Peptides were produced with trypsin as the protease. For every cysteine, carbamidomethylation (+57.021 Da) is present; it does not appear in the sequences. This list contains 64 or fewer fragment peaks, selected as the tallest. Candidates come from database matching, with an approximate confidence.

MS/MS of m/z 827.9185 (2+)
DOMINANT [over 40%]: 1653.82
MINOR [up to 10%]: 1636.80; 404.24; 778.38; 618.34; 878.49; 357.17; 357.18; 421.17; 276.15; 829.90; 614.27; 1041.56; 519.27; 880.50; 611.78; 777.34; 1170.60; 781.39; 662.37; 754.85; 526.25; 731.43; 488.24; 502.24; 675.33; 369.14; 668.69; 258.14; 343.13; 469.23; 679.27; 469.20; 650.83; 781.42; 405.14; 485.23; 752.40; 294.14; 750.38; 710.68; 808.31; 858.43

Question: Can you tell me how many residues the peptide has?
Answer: 14 residues.

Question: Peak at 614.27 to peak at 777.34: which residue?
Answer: Between the peaks lies a gap of 163.07, matching tyrosine (Y), for which the residue mass is 163.06.

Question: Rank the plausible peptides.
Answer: VGAEQEYFLVDKEK
Probability: 0.99

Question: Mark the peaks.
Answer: b4 357.18; y3 404.24; b5 485.23; y4-NH3 502.24; y4 519.27; b6 614.27; y5 618.34; y6 731.43; b13²⁺ 754.85; b7 777.34; y13²⁺ 778.38; y7 878.49; y8 1041.56; y9 1170.60

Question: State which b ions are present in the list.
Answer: b4, b5, b6, b7 and b13.

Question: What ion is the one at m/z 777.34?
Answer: At m/z 777.34: b7, corresponding to the first 7 residues (VGAEQEY), charge 1+.